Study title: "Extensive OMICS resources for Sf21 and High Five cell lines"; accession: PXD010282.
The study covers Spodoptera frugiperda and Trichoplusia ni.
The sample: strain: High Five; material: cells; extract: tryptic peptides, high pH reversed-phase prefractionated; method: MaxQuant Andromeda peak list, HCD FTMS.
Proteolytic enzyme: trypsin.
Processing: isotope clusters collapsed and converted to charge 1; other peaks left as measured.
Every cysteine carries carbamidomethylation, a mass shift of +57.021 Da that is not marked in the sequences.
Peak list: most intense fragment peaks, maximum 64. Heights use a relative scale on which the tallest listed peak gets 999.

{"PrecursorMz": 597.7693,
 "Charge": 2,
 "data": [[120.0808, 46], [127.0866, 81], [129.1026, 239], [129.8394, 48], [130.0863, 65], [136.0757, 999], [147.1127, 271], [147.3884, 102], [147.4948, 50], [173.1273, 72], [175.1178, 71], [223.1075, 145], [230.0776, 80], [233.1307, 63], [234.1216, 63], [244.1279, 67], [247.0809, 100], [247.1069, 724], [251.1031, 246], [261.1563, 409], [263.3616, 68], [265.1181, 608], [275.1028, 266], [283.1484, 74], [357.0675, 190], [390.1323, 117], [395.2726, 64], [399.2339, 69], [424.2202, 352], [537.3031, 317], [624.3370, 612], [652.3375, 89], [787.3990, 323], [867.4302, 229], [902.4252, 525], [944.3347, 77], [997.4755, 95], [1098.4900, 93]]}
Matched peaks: y1-H2O 129.1026, y1-NH3 130.0863, imm(Y) 136.0757, y1 147.1127, YS-CO internal 223.1075, y2-NH3 244.1279, YS internal 251.1031, y2 261.1563, a2 265.1181, b2-H2O 275.1028, b3-H2O 390.1323, y3 424.2202, y4 537.3031, y5 624.3370, y6 787.3990, y7 902.4252
Potential peptides:
* EYDYSLYNK - 99%
Monoisotopic mass: 1193.5241 Da | Mass error: -0.0 ppm | Share of listed intensity explained: 69% | Backbone bonds with an ion: 7 of 8 | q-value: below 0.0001 | Measured neutral mass: 1193.524 Da | Order taken from the database: E1-Y2